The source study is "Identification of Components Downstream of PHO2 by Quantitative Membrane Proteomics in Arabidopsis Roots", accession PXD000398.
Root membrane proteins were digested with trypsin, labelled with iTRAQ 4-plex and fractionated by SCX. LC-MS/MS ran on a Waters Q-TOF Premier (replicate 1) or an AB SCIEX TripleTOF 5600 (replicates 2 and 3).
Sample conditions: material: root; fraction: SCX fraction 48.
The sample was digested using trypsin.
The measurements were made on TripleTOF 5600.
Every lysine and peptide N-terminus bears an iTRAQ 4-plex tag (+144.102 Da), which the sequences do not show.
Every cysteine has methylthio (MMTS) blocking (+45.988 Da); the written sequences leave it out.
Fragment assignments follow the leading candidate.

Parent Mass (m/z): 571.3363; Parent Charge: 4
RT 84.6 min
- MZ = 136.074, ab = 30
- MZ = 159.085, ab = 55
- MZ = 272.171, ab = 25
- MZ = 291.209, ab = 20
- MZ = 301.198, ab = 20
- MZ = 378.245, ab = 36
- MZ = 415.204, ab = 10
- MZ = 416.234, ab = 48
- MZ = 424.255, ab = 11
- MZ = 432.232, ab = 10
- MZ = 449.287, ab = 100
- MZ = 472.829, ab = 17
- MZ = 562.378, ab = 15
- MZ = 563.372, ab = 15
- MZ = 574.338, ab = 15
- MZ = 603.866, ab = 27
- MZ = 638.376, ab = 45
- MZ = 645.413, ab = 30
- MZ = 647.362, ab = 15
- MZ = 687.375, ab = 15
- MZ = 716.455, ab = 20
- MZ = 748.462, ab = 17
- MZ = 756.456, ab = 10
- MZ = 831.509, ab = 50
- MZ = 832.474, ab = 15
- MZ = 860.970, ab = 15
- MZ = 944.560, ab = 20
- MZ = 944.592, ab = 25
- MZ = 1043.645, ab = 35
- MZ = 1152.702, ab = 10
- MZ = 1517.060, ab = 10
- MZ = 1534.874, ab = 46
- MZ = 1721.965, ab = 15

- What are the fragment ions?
  136.074 imm Y, 378.245 y2, 449.287 y3, 562.378 y4, 638.376 b9-H2O^2, 645.413 b3, 647.362 b9^2, 716.455 b4, 748.462 y5, 860.970 b12^2, 944.560 b6, 1043.645 b7, 1534.874 b11

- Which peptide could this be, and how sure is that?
  LKDADIVYSLQWIASK - 0.99

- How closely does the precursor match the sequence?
  The calculated m/z equals 571.3335; accordingly, the error equals +5.0 ppm.

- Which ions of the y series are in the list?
  y2, y3, y4 and y5.

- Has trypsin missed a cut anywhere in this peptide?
  Missed cleavages: 1; C-terminal to K2.